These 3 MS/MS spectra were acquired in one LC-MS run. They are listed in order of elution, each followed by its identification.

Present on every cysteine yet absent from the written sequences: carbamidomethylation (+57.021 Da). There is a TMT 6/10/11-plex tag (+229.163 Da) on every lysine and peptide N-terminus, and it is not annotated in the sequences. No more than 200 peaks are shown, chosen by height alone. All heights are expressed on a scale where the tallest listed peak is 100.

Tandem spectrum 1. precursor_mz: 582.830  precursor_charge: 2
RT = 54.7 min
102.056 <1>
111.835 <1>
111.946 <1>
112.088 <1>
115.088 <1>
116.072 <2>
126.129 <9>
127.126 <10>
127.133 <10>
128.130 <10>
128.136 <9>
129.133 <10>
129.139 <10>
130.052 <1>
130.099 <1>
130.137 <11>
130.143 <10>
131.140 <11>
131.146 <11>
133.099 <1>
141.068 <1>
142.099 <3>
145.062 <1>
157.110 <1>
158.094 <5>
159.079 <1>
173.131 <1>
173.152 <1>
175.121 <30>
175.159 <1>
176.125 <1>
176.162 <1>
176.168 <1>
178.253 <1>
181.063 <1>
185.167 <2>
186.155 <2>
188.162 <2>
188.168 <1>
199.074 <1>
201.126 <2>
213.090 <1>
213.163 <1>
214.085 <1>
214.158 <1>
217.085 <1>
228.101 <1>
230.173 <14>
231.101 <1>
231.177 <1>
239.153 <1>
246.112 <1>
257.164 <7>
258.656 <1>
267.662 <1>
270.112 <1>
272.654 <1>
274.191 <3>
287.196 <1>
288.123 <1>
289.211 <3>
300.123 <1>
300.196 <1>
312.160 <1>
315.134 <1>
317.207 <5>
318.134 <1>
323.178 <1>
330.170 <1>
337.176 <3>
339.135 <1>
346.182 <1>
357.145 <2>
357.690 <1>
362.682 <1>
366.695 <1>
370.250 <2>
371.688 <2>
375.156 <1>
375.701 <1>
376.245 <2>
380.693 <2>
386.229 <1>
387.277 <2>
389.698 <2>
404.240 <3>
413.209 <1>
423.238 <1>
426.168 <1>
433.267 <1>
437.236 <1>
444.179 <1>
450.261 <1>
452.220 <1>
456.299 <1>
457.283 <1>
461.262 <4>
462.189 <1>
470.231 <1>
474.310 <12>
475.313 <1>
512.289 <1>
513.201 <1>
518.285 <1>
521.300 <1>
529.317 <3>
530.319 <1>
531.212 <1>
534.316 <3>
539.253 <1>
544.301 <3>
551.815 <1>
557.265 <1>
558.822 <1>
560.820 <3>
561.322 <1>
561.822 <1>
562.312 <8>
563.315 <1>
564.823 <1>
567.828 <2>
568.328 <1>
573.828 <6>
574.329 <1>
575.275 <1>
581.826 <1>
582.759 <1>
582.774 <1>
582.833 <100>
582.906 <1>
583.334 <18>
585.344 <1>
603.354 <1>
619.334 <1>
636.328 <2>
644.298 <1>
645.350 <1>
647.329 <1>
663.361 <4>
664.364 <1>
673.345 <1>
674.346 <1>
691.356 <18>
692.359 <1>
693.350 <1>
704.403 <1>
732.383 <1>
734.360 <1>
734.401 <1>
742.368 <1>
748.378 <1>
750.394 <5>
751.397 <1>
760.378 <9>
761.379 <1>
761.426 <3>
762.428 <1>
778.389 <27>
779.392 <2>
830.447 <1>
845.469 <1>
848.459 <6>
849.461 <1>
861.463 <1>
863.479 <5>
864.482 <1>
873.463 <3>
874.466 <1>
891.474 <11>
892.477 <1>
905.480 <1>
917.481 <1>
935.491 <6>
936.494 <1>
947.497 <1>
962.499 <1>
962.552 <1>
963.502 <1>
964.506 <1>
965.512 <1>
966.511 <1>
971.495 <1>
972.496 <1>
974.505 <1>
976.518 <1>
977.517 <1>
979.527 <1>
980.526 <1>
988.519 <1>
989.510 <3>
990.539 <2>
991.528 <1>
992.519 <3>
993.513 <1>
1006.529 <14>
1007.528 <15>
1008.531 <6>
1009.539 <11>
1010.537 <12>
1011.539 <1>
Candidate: SSGTESLVR
Assignment confidence: 99%
Could also be: none
Intensity explained: 76%; Organism: Desulfitobacterium hafniense
Assigned peaks: 582.833 precursor 2+, 175.121 y(1), 778.389 b(6), 691.356 b(5), 583.334 precursor 2+ M+1, 230.173 cleaved tag, 474.310 y(4), 131.146 reporter ion, 131.140 reporter ion, 130.137 reporter ion, 891.474 b(7), 129.133 reporter ion, 128.130 reporter ion, 130.143 reporter ion, 127.126 reporter ion, 127.133 reporter ion, 129.139 reporter ion, 126.129 reporter ion, 760.378 b(6)-H2O, 128.136 reporter ion, 562.312 b(4), 257.164 y(2)-NH3, 573.828 precursor-H2O 2+, 848.459 y(8), 158.094 y(1)-NH3, 863.479 a(7), 317.207 b(1), 750.394 a(6), 663.361 a(5), 461.262 b(3), 873.463 b(7)-H2O, 289.211 a(1), 761.426 y(7), 274.191 y(2), 544.301 b(4)-H2O, 404.240 b(2), 534.316 a(4), 779.392 b(6) M+1, 201.126 SL internal, 990.539 b(8), 387.277 y(3), 185.167 LV-CO internal, 370.250 y(3)-NH3, 376.245 a(2), 173.131 SL-CO internal, 892.477 b(7) M+1, 603.354 y(5), 692.359 b(5) M+1, 199.074 ES-H2O internal, 673.345 b(5)-H2O, 574.329 precursor-H2O 2+ M+1, 375.156 SGTE internal, 112.088 Imm-R-NH3, 704.403 y(6), 102.056 Imm-E, 457.283 y(4)-NH3, 213.163 LV internal, 228.101 SGT-H2O internal, 456.299 y(4)-H2O, 157.110 y(1)-H2O, 475.313 y(4) M+1, 849.461 y(8) M+1, 300.123 TES-H2O internal, 761.379 b(6)-H2O M+1, 231.101 TE internal, 246.112 SGT internal, 864.482 a(7) M+1, 318.134 TES internal, 270.112 GTE-H2O internal, 176.125 y(1) M+1, 830.447 y(8)-H2O, 300.196 SLV internal, 312.160 ESL-H2O internal, 433.267 a(3), 330.170 ESL internal, 217.085 ES internal, 159.079 GT internal, 213.090 TE-H2O internal, 962.552 a(8), 386.229 b(2)-H2O, 762.428 y(7) M+1, 563.315 b(4) M+1, 874.466 b(7)-H2O M+1, 664.364 a(5) M+1, 288.123 GTE internal, 231.177 cleaved tag M+1, 585.344 y(5)-H2O, 141.068 GT-H2O internal, 674.346 b(5)-H2O M+1, 145.062 SG internal, 751.397 a(6) M+1

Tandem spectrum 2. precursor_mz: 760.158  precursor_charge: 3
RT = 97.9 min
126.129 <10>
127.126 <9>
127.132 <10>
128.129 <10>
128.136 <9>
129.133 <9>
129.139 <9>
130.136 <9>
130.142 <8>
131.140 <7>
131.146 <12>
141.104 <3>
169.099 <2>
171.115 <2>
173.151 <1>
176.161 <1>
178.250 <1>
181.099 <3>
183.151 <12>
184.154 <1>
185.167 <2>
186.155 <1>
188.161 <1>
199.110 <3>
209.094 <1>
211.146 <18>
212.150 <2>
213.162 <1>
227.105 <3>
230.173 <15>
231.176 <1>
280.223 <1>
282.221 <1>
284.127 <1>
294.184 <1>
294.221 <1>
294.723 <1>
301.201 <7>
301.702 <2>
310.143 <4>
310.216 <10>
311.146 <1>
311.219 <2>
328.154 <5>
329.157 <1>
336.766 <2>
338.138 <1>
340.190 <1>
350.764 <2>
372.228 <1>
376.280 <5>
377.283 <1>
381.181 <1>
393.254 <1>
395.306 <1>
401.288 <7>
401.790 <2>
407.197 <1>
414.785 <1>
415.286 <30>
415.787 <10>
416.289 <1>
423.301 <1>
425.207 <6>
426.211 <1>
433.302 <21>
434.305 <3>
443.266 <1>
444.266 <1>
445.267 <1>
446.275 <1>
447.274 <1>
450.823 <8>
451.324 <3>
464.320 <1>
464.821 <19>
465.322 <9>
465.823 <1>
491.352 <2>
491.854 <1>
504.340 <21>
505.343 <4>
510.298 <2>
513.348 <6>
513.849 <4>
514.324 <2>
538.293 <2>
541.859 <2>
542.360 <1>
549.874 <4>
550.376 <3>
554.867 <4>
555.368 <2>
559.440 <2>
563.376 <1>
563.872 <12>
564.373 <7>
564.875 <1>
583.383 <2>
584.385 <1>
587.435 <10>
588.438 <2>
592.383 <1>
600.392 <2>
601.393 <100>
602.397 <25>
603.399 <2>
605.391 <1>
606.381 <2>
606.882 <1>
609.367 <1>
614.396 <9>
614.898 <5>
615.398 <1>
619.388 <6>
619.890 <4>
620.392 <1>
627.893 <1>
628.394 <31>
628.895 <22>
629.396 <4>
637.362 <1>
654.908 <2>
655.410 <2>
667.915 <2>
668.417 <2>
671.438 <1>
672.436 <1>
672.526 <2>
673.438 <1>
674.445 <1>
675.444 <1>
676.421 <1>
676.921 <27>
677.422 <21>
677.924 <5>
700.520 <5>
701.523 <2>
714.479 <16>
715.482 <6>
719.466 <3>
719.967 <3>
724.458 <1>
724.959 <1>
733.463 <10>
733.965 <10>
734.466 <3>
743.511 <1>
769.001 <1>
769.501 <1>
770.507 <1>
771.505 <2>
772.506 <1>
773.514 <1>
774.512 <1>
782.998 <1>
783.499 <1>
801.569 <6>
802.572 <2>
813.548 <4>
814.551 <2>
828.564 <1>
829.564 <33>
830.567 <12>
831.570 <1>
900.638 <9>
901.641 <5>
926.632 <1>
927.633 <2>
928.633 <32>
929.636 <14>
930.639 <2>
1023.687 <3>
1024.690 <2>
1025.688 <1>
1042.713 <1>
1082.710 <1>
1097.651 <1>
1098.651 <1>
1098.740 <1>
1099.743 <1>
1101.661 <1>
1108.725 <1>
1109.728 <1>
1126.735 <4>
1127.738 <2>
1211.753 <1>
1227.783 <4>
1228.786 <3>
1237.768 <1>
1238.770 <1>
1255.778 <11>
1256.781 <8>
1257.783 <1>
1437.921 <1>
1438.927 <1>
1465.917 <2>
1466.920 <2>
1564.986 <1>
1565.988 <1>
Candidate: KLEVPTEPLVIPAGK
Assignment confidence: 99%
Could also be: none
Intensity explained: 88%; Organism: Desulfitobacterium hafniense
Assigned peaks: 601.393 y(4), 829.564 b(3), 928.633 b(4), 628.394 b(7) 2+, 415.286 b(3) 2+, 676.921 b(8) 2+, 602.397 y(4) M+1, 628.895 b(7) 2+ M+1, 677.422 b(8) 2+ M+1, 433.302 y(2), 504.340 y(3), 464.821 b(4) 2+, 211.146 PL internal, 714.479 y(5), 230.173 cleaved tag, 929.636 b(4) M+1, 131.146 reporter ion, 830.567 b(3) M+1, 183.151 PL-CO internal, 563.872 b(6) 2+, 1255.778 b(7), 310.216 PLV internal, 733.463 b(9) 2+, 127.132 reporter ion, 126.129 reporter ion, 128.129 reporter ion, 415.787 b(3) 2+ M+1, 587.435 b(1), 733.965 b(9) 2+ M+1, 900.638 a(4), 129.139 reporter ion, 129.133 reporter ion, 127.126 reporter ion, 465.322 b(4) 2+ M+1, 130.136 reporter ion, 128.136 reporter ion, 130.142 reporter ion, 1256.781 b(7) M+1, 131.140 reporter ion, 301.201 y(4) 2+, 564.373 b(6) 2+ M+1, 513.348 b(5) 2+, 619.388 b(7)-H2O 2+, 425.207 PTEP internal, 801.569 a(3), 715.482 y(5) M+1, 328.154 PTE internal, 376.280 y(1), 700.520 b(2), 677.924 b(8) 2+ M+2, 901.641 a(4) M+1, 813.548 y(6), 554.867 b(6)-H2O 2+, 505.343 y(3) M+1, 619.890 b(7)-H2O 2+ M+1, 513.849 b(5) 2+ M+1, 1227.783 a(7), 310.143 PTE-H2O internal, 629.396 b(7) 2+ M+2, 1126.735 b(6), 434.305 y(2) M+1, 199.110 PT internal, 1023.687 y(8), 141.104 PA-CO internal, 734.466 b(9) 2+ M+2, 1228.786 a(7) M+1, 181.099 PT-H2O internal, 227.105 EP internal, 667.915 b(8)-H2O 2+, 555.368 b(6)-H2O 2+ M+1, 668.417 b(8)-H2O 2+ M+1, 603.399 y(4) M+2, 583.383 y(4)-H2O, 1024.690 y(8) M+1, 1127.738 b(6) M+1, 185.167 LV-CO internal, 559.440 a(1), 588.438 b(1) M+1, 169.099 PA internal, 802.572 a(3) M+1, 538.293 PTEPL internal, 930.639 b(4) M+2, 171.115 PT-CO internal, 1465.917 b(9), 212.150 PL internal M+1, 350.764 b(2) 2+, 301.702 y(4) 2+ M+1, 311.219 PLV internal M+1, 814.551 y(6) M+1, 672.526 a(2), 1466.920 b(9) M+1, 701.523 b(2) M+1, 294.221 b(1) 2+, 1098.740 a(6), 1257.783 b(7) M+2, 1237.768 b(7)-H2O, 724.458 b(9)-H2O 2+, 926.632 y(7), 426.211 PTEP internal M+1, 1437.921 a(9), 231.176 cleaved tag M+1, 831.570 b(3) M+2, 423.301 PLVI internal, 637.362 PTEPLV internal, 465.823 b(4) 2+ M+2, 584.385 y(4)-H2O M+1, 1108.725 b(6)-H2O, 184.154 PL-CO internal M+1, 1025.688 y(8) M+2, 564.875 b(6) 2+ M+2, 782.998 b(10) 2+, 783.499 b(10) 2+ M+1, 1238.770 b(7)-H2O M+1, 1564.986 b(10), 416.289 b(3) 2+ M+2, 340.190 EPL internal, 1099.743 a(6) M+1, 1438.927 a(9) M+1, 1565.988 b(10) M+1, 724.959 b(9)-H2O 2+ M+1, 209.094 EP-H2O internal, 213.162 LV internal, 620.392 b(7)-H2O 2+ M+2, 329.157 PTE internal M+1, 377.283 y(1) M+1, 1109.728 b(6)-H2O M+1, 311.146 PTE-H2O internal M+1, 294.723 b(1) 2+ M+1

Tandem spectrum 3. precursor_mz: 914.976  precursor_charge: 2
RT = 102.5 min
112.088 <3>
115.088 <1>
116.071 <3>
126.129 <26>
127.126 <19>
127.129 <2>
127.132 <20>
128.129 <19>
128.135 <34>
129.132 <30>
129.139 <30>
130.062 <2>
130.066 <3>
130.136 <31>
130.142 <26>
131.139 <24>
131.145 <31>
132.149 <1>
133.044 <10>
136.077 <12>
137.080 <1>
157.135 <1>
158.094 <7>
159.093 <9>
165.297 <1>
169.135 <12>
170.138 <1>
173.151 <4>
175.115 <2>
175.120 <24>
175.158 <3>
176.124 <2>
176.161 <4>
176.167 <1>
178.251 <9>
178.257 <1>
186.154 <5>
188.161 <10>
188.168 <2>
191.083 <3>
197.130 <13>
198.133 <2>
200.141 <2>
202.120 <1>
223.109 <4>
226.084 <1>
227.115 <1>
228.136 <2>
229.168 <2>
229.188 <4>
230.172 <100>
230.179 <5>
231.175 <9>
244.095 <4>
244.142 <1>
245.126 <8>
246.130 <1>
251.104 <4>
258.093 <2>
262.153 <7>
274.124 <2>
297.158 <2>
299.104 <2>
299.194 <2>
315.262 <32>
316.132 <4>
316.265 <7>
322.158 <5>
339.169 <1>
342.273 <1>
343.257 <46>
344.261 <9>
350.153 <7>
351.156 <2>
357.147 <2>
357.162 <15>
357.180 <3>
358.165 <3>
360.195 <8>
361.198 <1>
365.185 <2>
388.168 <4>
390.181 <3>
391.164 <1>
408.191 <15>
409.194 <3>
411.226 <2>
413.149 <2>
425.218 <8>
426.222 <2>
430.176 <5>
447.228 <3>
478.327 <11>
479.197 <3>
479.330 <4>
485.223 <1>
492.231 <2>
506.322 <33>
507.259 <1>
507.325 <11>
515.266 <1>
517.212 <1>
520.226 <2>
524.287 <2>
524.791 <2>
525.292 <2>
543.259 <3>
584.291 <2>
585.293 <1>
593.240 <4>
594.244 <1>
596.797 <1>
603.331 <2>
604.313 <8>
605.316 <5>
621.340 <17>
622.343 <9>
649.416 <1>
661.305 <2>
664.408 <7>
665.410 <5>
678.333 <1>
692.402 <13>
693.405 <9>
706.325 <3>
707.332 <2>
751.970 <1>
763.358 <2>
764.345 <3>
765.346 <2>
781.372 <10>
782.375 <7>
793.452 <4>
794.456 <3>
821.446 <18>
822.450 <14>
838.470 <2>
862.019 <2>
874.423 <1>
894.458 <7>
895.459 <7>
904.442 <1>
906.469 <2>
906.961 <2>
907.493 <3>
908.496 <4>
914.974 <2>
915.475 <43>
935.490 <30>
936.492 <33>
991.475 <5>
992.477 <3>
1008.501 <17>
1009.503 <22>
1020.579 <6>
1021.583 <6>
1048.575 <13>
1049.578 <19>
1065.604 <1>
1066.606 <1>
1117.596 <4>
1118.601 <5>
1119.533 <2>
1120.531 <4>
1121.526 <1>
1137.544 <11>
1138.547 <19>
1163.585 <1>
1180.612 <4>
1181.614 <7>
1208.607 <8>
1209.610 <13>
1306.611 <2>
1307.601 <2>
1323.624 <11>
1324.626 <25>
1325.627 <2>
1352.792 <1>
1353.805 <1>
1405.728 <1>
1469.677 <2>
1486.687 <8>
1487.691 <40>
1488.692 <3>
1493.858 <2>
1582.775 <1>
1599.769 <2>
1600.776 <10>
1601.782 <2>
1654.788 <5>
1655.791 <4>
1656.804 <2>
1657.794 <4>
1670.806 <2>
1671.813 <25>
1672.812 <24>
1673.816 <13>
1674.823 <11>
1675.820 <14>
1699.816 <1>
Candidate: LYWENLCPVYSR
Assignment confidence: 99%
Could also be: none
Intensity explained: 70%; Organism: Desulfitobacterium hafniense
Assigned peaks: 230.172 cleaved tag, 343.257 b(1), 128.135 reporter ion, 506.322 b(2), 936.492 b(5) M+1, 315.262 a(1), 130.136 reporter ion, 131.145 reporter ion, 935.490 b(5), 129.132 reporter ion, 129.139 reporter ion, 130.142 reporter ion, 126.129 reporter ion, 131.139 reporter ion, 175.120 y(1), 127.132 reporter ion, 127.126 reporter ion, 128.129 reporter ion, 821.446 b(4), 1008.501 y(8), 621.340 y(5), 357.162 CPV internal, 408.191 y(3)-NH3, 822.450 b(4) M+1, 1048.575 b(6), 692.402 b(3), 197.130 PV internal, 136.077 Imm-Y, 169.135 PV-CO internal, 478.327 a(2), 507.325 b(2) M+1, 1137.544 y(9), 1323.624 y(10), 781.372 y(6), 133.044 Imm-C(cam), 231.175 cleaved tag M+1, 622.343 y(5) M+1, 693.405 b(3) M+1, 344.261 b(1) M+1, 159.093 Imm-W, 425.218 y(3), 245.126 y(2)-NH3, 1486.687 y(11), 360.195 PVY internal, 1208.607 b(7), 604.313 y(5)-NH3, 158.094 y(1)-NH3, 262.153 y(2), 316.265 a(1) M+1, 895.459 y(7) M+1, 664.408 a(3), 894.458 y(7), 782.375 y(6) M+1, 350.153 YW internal, 1020.579 a(6), 1021.583 a(6) M+1, 430.176 WEN internal, 991.475 y(8)-NH3, 322.158 YW-CO internal, 605.316 y(5)-NH3 M+1, 665.410 a(3) M+1, 1180.612 a(7), 251.104 YS internal, 793.452 a(4), 479.330 a(2) M+1, 593.240 YWEN internal, 316.132 WE internal, 244.095 EN internal, 388.168 NLC internal, 223.109 YS-CO internal, 992.477 y(8)-NH3 M+1, 764.345 y(6)-NH3, 794.456 a(4) M+1, 907.493 a(5), 479.197 YWE internal, 447.228 PVYS internal, 358.165 CPV internal M+1, 112.088 Imm-R-NH3, 409.194 y(3)-NH3 M+1, 357.180 ENL internal, 543.259 WENL internal, 258.093 CP internal, 351.156 YW internal M+1, 765.346 y(6)-NH3 M+1, 524.287 y(4), 1119.533 y(9)-H2O, 520.226 CPVY internal, 914.974 precursor 2+, 274.124 LC internal, 228.136 NL internal, 200.141 NL-CO internal, 198.133 PV internal M+1, 426.222 y(3) M+1, 176.124 y(1) M+1, 603.331 y(5)-H2O, 127.129 reporter ion, 763.358 y(6)-H2O, 170.138 PV-CO internal M+1, 137.080 Imm-Y M+1, 226.084 EN-H2O internal, 132.149 reporter ion M+1, 339.169 ENL-H2O internal, 594.244 YWEN internal M+1, 246.130 LC-CO internal, 507.259 y(4)-NH3, 517.212 ENLC internal, 361.198 PVY internal M+1, 244.142 y(2)-H2O, 485.223 NLCP internal

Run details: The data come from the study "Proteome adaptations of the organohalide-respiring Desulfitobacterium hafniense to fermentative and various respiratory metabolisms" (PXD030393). Source organism: Desulfitobacterium hafniense DCB-2. Sample details: strain: DCB-2; material: cells; extract: OFF-Gel peptide fraction; fraction: 07. Enzyme: trypsin. The mass spectrometer used was Orbitrap Fusion Lumos, with HCD as the fragmentation method.